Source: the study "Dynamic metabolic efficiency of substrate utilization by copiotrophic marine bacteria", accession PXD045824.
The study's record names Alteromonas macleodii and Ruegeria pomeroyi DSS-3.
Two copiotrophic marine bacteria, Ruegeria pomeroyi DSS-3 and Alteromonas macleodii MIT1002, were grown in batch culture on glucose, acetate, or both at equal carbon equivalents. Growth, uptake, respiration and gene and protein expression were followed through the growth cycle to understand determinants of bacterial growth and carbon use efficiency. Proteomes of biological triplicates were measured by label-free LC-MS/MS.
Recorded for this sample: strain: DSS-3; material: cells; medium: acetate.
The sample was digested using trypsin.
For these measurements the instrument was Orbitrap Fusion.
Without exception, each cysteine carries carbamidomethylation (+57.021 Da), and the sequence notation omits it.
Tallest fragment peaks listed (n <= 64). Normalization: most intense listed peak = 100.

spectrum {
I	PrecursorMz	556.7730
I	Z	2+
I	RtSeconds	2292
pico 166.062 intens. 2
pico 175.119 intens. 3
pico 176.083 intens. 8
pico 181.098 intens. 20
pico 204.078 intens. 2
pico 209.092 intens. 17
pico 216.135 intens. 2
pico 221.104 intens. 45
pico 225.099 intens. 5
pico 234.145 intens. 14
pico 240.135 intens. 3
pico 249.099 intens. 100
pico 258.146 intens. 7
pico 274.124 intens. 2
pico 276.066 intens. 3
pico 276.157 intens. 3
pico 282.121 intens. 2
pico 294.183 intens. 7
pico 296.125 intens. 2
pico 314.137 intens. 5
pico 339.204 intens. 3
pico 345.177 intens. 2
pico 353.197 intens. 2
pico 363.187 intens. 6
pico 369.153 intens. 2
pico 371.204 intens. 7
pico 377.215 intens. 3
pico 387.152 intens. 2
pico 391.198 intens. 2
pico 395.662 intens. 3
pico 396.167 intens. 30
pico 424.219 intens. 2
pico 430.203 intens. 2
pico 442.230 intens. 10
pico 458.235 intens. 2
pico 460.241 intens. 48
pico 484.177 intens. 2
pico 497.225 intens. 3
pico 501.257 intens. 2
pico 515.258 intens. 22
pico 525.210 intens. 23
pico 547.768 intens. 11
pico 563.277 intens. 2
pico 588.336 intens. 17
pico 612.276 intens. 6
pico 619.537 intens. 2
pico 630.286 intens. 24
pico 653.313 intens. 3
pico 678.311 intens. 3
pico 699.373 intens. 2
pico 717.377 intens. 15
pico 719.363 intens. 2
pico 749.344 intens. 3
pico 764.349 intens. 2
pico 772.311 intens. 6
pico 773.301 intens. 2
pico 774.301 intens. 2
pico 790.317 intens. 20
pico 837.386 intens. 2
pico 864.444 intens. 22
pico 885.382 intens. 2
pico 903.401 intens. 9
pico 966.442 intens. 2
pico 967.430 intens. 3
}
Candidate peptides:
#1 (-17.03)-QHFEKPSEK (confidence 0.99)
Modified residues: cyclisation to pyroglutamate on the N-terminus; Monoisotopic mass: 1111.5298 Da; Backbone bonds with an ion: 8 of 8; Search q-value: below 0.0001; Source protein: Small ribosomal subunit protein bS21 (rpsU, Q5LX29); Protein positions: 34-42; Neutral mass: 1111.531 Da; Stretches of unproven order: none
Fragment annotation: 221.104 [a2]; 249.099 [b2]; 258.146 [y2-H2O]; 276.157 [y2]; 296.125 [int(PSE-H2O)]; 314.137 [int(PSE)]; 345.177 [y3-H2O]; 363.187 [y3]; 396.167 [b3]; 424.219 [y7-NH3^2]; 442.230 [y4-H2O]; 460.241 [y4]; 501.257 [y8^2]; 525.210 [b4]; 547.768 [precursor-H2O^2]; 588.336 [y5]; 653.313 [b5]; 699.373 [y6-H2O]; 717.377 [y6]; 837.386 [b7]; 864.444 [y7]; 966.442 [b8]